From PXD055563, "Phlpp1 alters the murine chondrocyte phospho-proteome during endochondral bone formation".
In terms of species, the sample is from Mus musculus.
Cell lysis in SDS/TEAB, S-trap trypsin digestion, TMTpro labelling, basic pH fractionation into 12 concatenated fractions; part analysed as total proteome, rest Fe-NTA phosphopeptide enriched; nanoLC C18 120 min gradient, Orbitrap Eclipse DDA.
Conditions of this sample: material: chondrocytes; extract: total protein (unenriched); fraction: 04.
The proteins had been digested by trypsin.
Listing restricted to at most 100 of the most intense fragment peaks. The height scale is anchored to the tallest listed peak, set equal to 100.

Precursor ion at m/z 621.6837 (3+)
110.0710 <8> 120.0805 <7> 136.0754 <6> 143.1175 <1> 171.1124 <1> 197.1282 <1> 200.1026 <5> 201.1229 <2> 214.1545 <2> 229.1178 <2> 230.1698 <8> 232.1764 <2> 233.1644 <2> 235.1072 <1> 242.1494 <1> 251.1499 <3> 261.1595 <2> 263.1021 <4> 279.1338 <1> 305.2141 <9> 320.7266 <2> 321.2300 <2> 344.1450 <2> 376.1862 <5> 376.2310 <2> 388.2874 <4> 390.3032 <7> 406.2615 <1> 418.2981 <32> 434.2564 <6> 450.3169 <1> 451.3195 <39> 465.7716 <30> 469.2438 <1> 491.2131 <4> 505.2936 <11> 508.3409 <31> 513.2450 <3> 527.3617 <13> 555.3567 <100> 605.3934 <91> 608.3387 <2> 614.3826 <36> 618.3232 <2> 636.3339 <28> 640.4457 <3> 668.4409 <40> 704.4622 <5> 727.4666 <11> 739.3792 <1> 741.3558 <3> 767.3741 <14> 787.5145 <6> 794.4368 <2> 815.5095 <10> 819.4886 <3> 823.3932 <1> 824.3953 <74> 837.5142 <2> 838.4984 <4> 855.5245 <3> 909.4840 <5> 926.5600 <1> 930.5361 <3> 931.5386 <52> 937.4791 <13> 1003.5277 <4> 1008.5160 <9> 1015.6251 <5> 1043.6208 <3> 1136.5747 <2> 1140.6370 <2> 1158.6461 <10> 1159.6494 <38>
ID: (tmtpro)-EAMMGLAQIYK(tmtpro) (low); or (tmtpro)-EAMMGLAQLYK(tmtpro) (low)
I/L variants: identical fragment masses.
Measured neutral mass: 1862.029 Da
Fragment assignments (best match):
- y1, 451.3195
- y2, 614.3826
- y3, 727.4666
- y4, 855.5245
- y5, 926.5600
- b1, 434.2564
- b2, 505.2936
- b3, 636.3339
- b4, 767.3741
- b5, 824.3953
- b6, 937.4791
- b7, 1008.5160
- b8, 1136.5747
- y4-H2O, 837.5142
- y4-NH3, 838.4984
- b3-H2O, 618.3232
- a1, 406.2615
- a3, 608.3387
- a4, 739.3792
- a6, 909.4840
- int. GLA, 242.1494
- imm(Y), 136.0754
- intact tag, 305.2141
Apparently also in the isolation window: (tmtpro)-IHLFDIDVPGK(tmtpro), charge 3, m/z 621.37; its peaks: y2 508.3409, b2 555.3567, y3 605.3934, b3 668.4409, y4 704.4622, b4 815.5095, y5 819.4886, b5 930.5361, b6 1043.6208, b7 1158.6461